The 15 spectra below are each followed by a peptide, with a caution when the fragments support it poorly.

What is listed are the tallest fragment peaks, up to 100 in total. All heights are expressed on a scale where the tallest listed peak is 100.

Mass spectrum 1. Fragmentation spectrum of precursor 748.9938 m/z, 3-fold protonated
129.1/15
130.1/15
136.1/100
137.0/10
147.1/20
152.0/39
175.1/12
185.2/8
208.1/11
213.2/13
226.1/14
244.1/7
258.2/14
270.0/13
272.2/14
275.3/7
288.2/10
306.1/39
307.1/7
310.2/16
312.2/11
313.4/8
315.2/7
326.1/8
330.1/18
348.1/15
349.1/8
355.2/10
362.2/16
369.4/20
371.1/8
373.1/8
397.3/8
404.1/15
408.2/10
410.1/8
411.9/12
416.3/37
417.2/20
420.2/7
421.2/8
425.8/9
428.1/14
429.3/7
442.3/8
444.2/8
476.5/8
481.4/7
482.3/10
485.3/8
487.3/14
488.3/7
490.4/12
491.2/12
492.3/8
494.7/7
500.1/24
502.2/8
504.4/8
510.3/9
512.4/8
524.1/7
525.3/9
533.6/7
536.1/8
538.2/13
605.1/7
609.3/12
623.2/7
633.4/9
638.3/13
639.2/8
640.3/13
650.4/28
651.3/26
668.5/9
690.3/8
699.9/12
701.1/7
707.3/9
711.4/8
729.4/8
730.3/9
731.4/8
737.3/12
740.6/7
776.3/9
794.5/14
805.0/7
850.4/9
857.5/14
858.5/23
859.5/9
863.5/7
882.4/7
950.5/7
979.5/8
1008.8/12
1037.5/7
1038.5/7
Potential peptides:
* IPDSTHAQLESSSSS[+79.9663]FESQK (about even, 60%)
* IPDSTHAQLESSSS[+79.9663]SFESQK (less likely, 15%)
* IPDSTHAQLESS[+79.9663]SSSFESQK (less likely, 10%)
* IPDSTHAQLESSS[+79.9663]SSFESQK (less likely, 10%)
These differ only in where the modification sits.
Protein: Regulating synaptic membrane exocytosis protein 2 (Rims2, Q9EQZ7)
Protein positions: 771-790
Species: Mus musculus
What each peak is, taking the likeliest candidate:
mz,ion
147.1,y(1)+ +K
275.3,y(2)+ +Q
362.2,y(3)+ +S
638.3,y(5)+ +FE
979.5,y(8)+ +SSS[+79.9663]
490.4,y(8)++
850.4,b(8)+
425.8,b(8)++
482.3,b(9)++ +L
130.1,y(1)-NH3+
707.3,y(6)-H3PO4+
794.5,y(7)-H3PO4+
326.1,b(3)+ or b(6)++

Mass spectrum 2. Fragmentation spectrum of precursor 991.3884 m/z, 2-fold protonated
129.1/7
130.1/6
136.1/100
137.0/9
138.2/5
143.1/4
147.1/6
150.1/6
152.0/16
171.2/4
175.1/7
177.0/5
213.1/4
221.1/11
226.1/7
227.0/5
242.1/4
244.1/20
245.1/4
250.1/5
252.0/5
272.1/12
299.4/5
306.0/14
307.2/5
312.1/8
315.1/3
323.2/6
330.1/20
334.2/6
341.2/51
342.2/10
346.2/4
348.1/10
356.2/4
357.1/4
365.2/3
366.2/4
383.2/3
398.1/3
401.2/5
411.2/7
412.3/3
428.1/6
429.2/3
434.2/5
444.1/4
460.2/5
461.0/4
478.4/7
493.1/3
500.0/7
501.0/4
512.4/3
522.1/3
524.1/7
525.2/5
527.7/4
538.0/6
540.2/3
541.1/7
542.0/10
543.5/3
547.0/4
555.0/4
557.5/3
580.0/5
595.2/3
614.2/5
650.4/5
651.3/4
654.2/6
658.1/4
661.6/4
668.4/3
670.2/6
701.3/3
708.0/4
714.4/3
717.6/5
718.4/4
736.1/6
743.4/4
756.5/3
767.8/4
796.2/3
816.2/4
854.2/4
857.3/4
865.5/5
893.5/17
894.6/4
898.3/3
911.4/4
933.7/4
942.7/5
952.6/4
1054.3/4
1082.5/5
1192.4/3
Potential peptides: none found

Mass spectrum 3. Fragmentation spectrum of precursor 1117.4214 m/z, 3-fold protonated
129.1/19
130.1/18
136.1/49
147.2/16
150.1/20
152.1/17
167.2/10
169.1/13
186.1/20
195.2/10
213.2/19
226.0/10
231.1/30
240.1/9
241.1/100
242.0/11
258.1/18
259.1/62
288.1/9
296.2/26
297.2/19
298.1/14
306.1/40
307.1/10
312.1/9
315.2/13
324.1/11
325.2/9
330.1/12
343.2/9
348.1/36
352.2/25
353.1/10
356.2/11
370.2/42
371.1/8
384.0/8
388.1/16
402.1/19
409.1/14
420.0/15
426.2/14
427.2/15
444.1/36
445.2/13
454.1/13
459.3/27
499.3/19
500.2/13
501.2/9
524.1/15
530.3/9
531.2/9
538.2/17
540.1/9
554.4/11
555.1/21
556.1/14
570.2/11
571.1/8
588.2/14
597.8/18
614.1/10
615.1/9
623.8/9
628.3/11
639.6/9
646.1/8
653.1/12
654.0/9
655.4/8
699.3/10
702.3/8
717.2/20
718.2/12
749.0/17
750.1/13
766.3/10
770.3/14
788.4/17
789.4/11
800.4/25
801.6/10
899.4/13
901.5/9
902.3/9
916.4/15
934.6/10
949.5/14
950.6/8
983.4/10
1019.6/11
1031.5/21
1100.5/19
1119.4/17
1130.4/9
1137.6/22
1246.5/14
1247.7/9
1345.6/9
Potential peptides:
* EEEEEGQEEEEEEDEGVKSDQAEEGGS[+79.9663]EK at M+1 (almost certain, 98%)
Intensity explained: 33%
Protein: Neurofilament medium polypeptide (Nefm, P08553)
Protein positions: 519-547
Species: Mus musculus
Order not fixed by the main ion series: G6-Q21, A22-E28
What each peak is:
mz,ion
147.2,y(1)+ +K
444.1,y(8)++
259.1,b(2)+ +EE
388.1,b(3)+ +E
646.1,b(5)+ +EE
129.1,y(1)-H2O+
258.1,y(2)-H2O+
402.1,y(4)-H3PO4+
459.3,y(5)-H3PO4+
588.2,y(6)-H3PO4+
717.2,y(7)-H3PO4+
788.4,y(8)-H3PO4+
1246.5,y(12)-H3PO4+
1345.6,y(13)-H3PO4+
241.1,b(2)-H2O+
370.2,b(3)-H2O+
628.3,b(5)-H2O+
231.1,a(2)+
916.4,y(9)-H3PO4+ or b(15)-H2O++
371.1,b(3)-H2O+ isotope
718.2,y(7)-H3PO4+ isotope
789.4,y(8)-H3PO4+ isotope
1247.7,y(12)-H3PO4+ isotope

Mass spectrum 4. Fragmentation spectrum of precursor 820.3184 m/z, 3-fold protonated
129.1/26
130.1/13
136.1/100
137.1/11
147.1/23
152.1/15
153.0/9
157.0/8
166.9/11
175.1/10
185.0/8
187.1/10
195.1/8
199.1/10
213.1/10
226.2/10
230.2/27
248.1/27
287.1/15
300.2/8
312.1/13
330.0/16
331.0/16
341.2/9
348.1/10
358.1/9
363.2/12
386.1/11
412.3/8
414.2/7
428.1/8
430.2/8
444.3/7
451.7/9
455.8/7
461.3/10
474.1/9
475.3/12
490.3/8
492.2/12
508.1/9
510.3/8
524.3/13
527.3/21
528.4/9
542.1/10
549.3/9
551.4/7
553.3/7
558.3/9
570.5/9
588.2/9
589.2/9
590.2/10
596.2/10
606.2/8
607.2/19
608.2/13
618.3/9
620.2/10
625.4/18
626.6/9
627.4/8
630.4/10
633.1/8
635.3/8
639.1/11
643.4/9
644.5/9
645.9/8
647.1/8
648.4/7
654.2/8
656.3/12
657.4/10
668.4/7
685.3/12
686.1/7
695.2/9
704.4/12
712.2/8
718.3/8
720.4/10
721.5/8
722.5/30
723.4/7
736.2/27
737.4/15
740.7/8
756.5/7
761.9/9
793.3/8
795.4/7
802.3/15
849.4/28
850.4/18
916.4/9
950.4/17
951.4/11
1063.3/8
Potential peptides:
* NDGVKES[+79.9663]SEST[+79.9663]NTTIEDEDTK (less likely, 25%)
* NDGVKES[+79.9663]SES[+79.9663]TNTTIEDEDTK (less likely, 20%)
* NDGVKESS[+79.9663]EST[+79.9663]NTTIEDEDTK (less likely, 15%)
* NDGVKES[+79.9663]SESTNT[+79.9663]TIEDEDTK (less likely, 10%)
These differ only in where the modification sits.
What each peak is, taking the likeliest candidate:
mz,ion
147.1,y(1)+ +K
248.1,y(2)+ +T
363.2,y(3)+ +D
492.2,y(4)+ +E
607.2,y(5)+ +D
736.2,y(6)+ +E
849.4,y(7)+ +I
950.4,y(8)+ +T
287.1,b(3)+ +NDG
643.4,b(6)+ +VKE
129.1,y(1)-H2O+
590.2,y(5)-NH3+
718.3,y(6)-H2O+
668.4,y(12)-H3PO4++
793.3,b(7)-NH3+
358.1,a(4)+
230.2,b(2)+ or y(2)-H2O+
737.4,y(6)+ isotope
850.4,y(7)+ isotope
951.4,y(8)+ isotope

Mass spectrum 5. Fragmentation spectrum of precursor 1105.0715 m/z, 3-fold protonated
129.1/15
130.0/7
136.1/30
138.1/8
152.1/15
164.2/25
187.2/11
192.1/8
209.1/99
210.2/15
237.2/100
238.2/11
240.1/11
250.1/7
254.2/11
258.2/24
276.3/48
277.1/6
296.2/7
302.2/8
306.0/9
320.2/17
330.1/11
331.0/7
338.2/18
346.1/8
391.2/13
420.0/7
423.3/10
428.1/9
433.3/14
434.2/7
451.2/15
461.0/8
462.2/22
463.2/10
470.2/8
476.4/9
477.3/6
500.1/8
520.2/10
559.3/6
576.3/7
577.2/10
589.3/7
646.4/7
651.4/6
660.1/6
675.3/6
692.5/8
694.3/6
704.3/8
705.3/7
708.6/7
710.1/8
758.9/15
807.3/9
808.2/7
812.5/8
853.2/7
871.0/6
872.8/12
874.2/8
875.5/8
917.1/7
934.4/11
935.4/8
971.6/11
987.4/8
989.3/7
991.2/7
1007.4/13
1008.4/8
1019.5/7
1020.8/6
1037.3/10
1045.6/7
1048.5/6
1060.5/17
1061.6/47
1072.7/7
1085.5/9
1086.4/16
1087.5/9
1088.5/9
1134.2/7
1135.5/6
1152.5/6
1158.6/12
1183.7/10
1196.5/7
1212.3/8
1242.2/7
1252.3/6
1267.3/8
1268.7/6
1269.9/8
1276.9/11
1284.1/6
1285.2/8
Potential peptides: no confident match

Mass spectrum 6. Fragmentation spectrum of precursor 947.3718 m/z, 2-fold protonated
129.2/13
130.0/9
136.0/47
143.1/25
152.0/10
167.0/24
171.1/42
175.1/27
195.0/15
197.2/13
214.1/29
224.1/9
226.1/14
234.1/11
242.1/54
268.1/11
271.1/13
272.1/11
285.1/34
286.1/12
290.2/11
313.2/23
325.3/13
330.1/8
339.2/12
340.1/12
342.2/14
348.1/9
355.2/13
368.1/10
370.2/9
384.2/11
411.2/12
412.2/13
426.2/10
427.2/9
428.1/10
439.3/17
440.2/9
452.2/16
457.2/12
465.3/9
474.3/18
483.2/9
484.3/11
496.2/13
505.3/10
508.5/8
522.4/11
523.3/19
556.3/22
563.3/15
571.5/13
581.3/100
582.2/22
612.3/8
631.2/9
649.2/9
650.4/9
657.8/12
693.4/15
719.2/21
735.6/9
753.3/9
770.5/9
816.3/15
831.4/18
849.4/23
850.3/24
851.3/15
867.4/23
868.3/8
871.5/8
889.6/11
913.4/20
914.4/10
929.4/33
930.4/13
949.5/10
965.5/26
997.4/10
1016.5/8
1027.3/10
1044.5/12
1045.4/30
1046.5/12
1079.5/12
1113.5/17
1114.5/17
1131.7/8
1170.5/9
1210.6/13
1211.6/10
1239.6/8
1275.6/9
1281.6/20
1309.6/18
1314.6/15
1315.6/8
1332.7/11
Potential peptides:
* VAAAAGSGPS[+79.9663]PPCS[+79.9663]PGHDR (highly likely, 95%)
Precursor mass error: +0.7 ppm
Intensity explained: 35%
Protein: Phosphatidylinositol 4-kinase type 2-alpha (Pi4k2a, Q2TBE6)
Protein positions: 38-56
Species: Mus musculus
Order not fixed by the main ion series: V1-A2, G6-S10, C13-S14
What each peak is:
mz,ion
175.1,y(1)+ +R
290.2,y(2)+ +D
427.2,y(3)+ +H
484.3,y(4)+ +G
581.3,y(5)+ +P
851.3,y(7)+ +CS[+79.9663]
1045.4,y(9)+ +PP
523.3,y(9)++
171.1,b(2)+ +VA
242.1,b(3)+ +A
313.2,b(4)+ +A
384.2,b(5)+ +A
849.4,b(10)+
563.3,y(5)-H2O+
650.4,y(6)-H3PO4+
753.3,y(7)-H3PO4+
850.3,y(8)-H3PO4+
224.1,b(3)-H2O+
831.4,b(10)-H2O+
143.1,a(2)+
214.1,a(3)+
582.2,y(5)+ isotope
1046.5,y(9)+ isotope

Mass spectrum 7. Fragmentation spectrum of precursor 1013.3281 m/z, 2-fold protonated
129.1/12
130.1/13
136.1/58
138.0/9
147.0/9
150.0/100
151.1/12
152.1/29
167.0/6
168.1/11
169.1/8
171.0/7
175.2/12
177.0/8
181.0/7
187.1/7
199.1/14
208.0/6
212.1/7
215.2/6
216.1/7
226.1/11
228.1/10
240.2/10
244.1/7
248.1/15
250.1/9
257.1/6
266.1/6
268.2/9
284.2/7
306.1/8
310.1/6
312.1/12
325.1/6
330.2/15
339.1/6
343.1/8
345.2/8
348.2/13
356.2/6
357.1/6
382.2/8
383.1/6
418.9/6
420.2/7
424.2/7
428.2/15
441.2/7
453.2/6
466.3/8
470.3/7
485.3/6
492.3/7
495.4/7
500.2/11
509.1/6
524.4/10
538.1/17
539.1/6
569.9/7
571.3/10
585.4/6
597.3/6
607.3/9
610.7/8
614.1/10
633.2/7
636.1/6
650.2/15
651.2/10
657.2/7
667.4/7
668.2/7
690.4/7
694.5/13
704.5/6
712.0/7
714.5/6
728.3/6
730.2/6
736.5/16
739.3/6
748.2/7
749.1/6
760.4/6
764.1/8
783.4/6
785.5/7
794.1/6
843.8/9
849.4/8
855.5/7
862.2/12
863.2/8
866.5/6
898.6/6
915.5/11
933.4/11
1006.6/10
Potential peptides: none found

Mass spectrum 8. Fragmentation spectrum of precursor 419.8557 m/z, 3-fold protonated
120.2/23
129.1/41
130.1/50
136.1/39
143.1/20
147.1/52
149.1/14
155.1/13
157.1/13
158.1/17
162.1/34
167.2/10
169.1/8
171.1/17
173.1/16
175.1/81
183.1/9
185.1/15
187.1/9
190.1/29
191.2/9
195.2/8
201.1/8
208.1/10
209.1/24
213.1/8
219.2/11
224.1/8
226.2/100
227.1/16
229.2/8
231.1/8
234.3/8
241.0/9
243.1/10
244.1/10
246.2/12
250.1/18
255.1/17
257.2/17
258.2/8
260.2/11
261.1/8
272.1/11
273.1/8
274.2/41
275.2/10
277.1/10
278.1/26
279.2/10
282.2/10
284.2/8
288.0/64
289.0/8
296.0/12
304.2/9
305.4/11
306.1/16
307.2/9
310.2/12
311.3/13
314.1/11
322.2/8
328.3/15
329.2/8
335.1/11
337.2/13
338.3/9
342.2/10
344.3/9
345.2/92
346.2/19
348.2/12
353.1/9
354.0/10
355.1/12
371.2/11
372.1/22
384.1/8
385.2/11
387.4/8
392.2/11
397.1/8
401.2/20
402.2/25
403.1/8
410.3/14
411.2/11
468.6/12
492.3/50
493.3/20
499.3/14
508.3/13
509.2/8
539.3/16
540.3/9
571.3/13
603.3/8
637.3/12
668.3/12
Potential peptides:
* KPS[+79.9663]DEEFAVR (almost certain, 99%)
Precursor mass error: +1.1 ppm
Intensity explained: 27%
Protein: Rho guanine nucleotide exchange factor 7 (Arhgef7, Q9ES28)
Protein positions: 671-680
Species: Mus musculus
Order not fixed by the main ion series: K1-P2, S3-E5
What each peak is:
mz,ion
175.1,y(1)+ +R
274.2,y(2)+ +V
345.2,y(3)+ +A
492.3,y(4)+ +F
311.3,y(5)++ +E
226.2,b(2)+ +KP
637.3,b(5)+ +S[+79.9663]DE
157.1,y(1)-H2O+
208.1,b(2)-H2O+
209.1,b(2)-NH3+
539.3,b(5)-H3PO4+
668.3,b(6)-H3PO4+

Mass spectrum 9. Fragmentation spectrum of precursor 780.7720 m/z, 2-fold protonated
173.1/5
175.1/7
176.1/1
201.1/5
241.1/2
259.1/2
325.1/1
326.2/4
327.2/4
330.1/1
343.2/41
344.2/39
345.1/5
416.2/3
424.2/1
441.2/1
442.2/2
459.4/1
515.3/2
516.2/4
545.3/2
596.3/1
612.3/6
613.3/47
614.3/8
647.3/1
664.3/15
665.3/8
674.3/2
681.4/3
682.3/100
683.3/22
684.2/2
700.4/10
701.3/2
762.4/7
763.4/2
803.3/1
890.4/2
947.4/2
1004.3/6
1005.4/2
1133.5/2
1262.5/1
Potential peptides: unassigned

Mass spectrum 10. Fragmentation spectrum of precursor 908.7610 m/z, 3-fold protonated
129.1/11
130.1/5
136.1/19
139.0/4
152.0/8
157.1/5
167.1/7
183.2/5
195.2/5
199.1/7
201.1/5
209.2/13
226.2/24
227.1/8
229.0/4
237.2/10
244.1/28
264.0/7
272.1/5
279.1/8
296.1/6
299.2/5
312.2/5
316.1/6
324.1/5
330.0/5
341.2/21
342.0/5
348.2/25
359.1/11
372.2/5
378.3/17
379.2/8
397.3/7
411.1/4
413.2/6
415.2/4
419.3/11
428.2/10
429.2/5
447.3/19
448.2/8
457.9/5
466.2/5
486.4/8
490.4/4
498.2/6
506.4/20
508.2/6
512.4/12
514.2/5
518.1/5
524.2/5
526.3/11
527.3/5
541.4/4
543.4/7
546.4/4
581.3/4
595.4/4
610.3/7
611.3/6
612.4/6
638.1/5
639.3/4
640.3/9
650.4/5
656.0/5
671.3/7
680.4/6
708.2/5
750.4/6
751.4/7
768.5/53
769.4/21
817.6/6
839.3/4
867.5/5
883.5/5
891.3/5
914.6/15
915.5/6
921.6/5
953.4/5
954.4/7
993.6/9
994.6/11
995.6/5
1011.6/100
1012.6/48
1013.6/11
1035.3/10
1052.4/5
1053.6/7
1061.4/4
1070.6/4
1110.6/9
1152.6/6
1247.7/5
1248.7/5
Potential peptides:
* ENDMS[+79.9663]PSNNVVPIHVPPTTENKPK (highly likely, 85%)
* ENDMSPS[+79.9663]NNVVPIHVPPTTENKPK (less likely, 10%)
These differ only in where the modification sits.
Precursor mass error: -0.5 ppm
Intensity explained: 35%
Protein: Ras-related protein Rab-11A (Rab11a, P62492)
Protein positions: 186-209
Species: Mus musculus
Order not fixed by the main ion series: E1-D3, M4-I13, P17-E20, N21-K24
What each peak is, taking the likeliest candidate:
mz,ion
486.4,y(4)+
914.6,y(8)+
1011.6,y(9)+ +P
506.4,y(9)++
1110.6,y(10)+ +V
1247.7,y(11)+ +H
359.1,b(3)+ +END
129.1,y(1)-H2O+
993.6,y(9)-H2O+
994.6,y(9)-NH3+
341.2,b(3)-H2O+
226.2,b(2)-H2O+ or y(2)-H2O+
244.1,b(2)+ or y(2)+
915.5,y(8)+ isotope
995.6,y(9)-NH3+ isotope
1012.6,y(9)+ isotope
1248.7,y(11)+ isotope

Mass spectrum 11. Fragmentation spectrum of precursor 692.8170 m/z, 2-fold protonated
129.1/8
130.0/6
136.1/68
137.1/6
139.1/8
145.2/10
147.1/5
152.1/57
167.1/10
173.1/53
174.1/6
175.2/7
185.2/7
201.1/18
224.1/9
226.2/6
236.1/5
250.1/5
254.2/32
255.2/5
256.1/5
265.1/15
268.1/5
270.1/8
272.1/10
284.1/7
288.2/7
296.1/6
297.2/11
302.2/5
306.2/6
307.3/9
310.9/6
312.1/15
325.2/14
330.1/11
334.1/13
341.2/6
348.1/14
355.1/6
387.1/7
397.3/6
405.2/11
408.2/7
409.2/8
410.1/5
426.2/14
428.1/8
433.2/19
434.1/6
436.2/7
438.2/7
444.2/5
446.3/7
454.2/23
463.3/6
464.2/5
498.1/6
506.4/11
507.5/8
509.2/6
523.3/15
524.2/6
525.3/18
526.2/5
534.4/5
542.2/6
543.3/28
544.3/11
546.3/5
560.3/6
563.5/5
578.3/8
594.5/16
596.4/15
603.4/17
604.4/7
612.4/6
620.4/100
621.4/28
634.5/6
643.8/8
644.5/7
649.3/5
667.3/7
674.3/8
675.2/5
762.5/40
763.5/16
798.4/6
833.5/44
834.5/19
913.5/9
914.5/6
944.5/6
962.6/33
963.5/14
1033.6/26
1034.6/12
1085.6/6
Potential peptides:
* S[+79.9663]PSAEAAAPPPGPR (more likely than not, 80%)
* SPS[+79.9663]AEAAAPPPGPR (less likely, 15%)
These differ only in where the modification sits.
Protein: G protein-regulated inducer of neurite outgrowth 1 (Gprin1, Q3UNH4)
Protein positions: 691-704
Species: Mus musculus
What each peak is, taking the likeliest candidate:
mz,ion
175.2,y(1)+ +R
272.1,y(2)+ +P
426.2,y(4)+ +PG
523.3,y(5)+ +P
620.4,y(6)+ +P
762.5,y(8)+ +AA
833.5,y(9)+ +A
962.6,y(10)+ +E
1033.6,y(11)+ +A
265.1,b(2)+ +S[+79.9663]P
506.4,y(5)-NH3+
603.4,y(6)-NH3+
944.5,y(10)-H2O+
167.1,b(2)-H3PO4+
254.2,b(3)-H3PO4+
334.1,b(3)-H2O+
325.2,b(4)-H3PO4+
405.2,b(4)-H2O+
454.2,b(5)-H3PO4+
525.3,b(6)-H3PO4+
596.4,b(7)-H3PO4+
667.3,b(8)-H3PO4+
1085.6,a(12)+
526.2,b(6)-H3PO4+ isotope
604.4,y(6)-NH3+ isotope
621.4,y(6)+ isotope
763.5,y(8)+ isotope
834.5,y(9)+ isotope
963.5,y(10)+ isotope
1034.6,y(11)+ isotope

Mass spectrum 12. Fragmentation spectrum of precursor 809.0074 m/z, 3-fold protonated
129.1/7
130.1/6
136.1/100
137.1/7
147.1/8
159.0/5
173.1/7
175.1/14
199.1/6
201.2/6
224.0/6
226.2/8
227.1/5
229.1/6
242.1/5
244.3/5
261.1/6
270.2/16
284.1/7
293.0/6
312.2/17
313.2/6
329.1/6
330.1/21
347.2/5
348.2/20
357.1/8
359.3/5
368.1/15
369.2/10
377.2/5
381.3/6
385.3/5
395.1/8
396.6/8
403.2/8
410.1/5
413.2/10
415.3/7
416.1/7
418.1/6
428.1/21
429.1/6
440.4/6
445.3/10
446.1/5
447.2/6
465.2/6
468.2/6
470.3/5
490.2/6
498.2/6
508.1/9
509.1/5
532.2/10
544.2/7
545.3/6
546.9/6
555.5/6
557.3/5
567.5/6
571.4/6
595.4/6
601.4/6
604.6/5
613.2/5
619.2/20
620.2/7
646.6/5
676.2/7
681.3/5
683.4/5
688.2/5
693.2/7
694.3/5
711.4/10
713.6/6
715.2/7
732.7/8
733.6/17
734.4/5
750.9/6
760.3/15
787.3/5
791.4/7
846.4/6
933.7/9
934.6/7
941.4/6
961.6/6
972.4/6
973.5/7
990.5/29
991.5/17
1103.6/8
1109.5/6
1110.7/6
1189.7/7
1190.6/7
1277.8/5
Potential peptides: unassigned

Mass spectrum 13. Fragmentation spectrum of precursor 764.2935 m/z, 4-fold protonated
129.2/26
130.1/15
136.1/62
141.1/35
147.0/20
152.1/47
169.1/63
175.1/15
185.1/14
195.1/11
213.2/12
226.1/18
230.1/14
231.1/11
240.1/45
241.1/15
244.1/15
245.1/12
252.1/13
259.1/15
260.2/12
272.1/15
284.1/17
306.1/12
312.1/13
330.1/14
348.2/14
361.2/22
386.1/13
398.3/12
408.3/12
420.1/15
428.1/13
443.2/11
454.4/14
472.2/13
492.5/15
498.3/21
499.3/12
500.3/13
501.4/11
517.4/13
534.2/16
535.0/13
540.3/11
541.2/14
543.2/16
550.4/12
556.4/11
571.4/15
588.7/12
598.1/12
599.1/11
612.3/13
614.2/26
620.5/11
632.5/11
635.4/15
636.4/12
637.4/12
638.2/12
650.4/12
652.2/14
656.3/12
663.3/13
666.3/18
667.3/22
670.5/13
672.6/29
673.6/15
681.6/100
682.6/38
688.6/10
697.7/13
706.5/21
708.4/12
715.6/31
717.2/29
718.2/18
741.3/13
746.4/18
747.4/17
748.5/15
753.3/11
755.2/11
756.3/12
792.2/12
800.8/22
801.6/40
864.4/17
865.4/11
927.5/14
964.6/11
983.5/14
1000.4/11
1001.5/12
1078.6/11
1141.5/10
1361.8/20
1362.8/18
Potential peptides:
* TQS[+79.9663]DDS[+79.9663]GDDDEEPAAPADNSELHHTLK (highly likely, 90%)
Precursor mass error: +0.0 ppm
Intensity explained: 17%
Protein: Oxysterol-binding protein 2 (Osbp2, Q5QNQ6)
Protein positions: 279-305
Species: Mus musculus
Order not fixed by the main ion series: T1-Q2, S3-E12, P13-A14, P16-D18, S20-L22, T25-L26
What each peak is:
mz,ion
147.0,y(1)+ +K
361.2,y(3)+ +TL
498.3,y(4)+ +H
635.4,y(5)+ +H
964.6,y(8)+ +SEL
1078.6,y(9)+ +N
1361.8,y(12)+ +PAD
681.6,y(12)++
717.2,y(13)++ +A
800.8,y(15)++ +PA
230.1,b(2)+ +TQ
1362.8,y(12)+ isotope

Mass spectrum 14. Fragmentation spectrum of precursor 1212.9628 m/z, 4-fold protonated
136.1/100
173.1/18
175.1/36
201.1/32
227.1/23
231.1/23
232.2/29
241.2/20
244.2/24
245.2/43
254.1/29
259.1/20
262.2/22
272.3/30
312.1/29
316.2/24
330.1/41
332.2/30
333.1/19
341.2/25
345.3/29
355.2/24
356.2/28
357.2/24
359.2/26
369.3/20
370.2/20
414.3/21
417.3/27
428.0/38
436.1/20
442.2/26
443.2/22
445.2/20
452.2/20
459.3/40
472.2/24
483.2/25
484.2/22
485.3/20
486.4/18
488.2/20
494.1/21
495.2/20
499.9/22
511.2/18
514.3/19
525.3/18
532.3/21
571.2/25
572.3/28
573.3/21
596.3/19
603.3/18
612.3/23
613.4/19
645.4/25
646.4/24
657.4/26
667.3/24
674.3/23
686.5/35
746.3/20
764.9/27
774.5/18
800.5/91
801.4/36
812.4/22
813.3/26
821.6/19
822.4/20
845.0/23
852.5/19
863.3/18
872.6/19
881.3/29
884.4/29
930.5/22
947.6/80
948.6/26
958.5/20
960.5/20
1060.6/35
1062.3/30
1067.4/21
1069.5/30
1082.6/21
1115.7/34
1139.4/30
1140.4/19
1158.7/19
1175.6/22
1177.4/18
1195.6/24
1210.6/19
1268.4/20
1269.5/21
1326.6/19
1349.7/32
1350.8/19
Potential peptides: no reliable match

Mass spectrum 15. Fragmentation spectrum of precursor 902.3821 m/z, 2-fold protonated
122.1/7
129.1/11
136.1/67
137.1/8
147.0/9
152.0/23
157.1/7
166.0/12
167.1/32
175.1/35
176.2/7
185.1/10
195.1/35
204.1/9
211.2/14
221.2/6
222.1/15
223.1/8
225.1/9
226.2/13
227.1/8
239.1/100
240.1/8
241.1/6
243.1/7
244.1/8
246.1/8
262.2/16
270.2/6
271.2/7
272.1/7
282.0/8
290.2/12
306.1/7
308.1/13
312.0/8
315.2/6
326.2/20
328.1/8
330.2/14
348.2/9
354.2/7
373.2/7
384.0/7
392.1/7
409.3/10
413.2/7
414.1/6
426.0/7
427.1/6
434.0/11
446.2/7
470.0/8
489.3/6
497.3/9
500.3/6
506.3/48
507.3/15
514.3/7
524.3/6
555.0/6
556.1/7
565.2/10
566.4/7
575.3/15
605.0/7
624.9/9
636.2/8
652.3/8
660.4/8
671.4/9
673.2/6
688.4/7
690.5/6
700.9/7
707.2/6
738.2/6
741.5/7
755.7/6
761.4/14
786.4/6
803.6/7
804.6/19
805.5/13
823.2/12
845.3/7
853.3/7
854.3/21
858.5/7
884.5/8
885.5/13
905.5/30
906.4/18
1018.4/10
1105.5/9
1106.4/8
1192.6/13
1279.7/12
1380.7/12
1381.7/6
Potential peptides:
* THSTSSSIGSGES[+79.9663]PFSR (almost certain, 98%)
Precursor mass error: +1.3 ppm
Intensity explained: 40%
Protein: Protein NDRG3 (Ndrg3, Q9QYF9)
Protein positions: 329-345
Species: Mus musculus
Order not fixed by the main ion series: T1-H2, T4-S5, I8-G9, S10-E12
What each peak is:
mz,ion
175.1,y(1)+ +R
262.2,y(2)+ +S
409.3,y(3)+ +F
506.3,y(4)+ +P
673.2,y(5)+ +S[+79.9663]
239.1,b(2)+ +TH
326.2,b(3)+ +S
514.3,b(5)+ +TS
688.4,b(7)+ +SS
858.5,b(9)+ +IG
157.1,y(1)-H2O+
244.1,y(2)-H2O+
489.3,y(4)-NH3+
575.3,y(5)-H3PO4+
761.4,y(7)-H3PO4+
905.5,y(9)-H3PO4+
1018.4,y(10)-H3PO4+
1105.5,y(11)-H3PO4+
1192.6,y(12)-H3PO4+
1279.7,y(13)-H3PO4+
1380.7,y(14)-H3PO4+
221.2,b(2)-H2O+
222.1,b(2)-NH3+
308.1,b(3)-H2O+
211.2,a(2)+
660.4,a(7)+
507.3,y(4)+ isotope
906.4,y(9)-H3PO4+ isotope
1381.7,y(14)-H3PO4+ isotope

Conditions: Sample origin: Mus musculus. The instrument used was Orbitrap Fusion Lumos. Expect fragment mass errors of up to 0.5 m/z.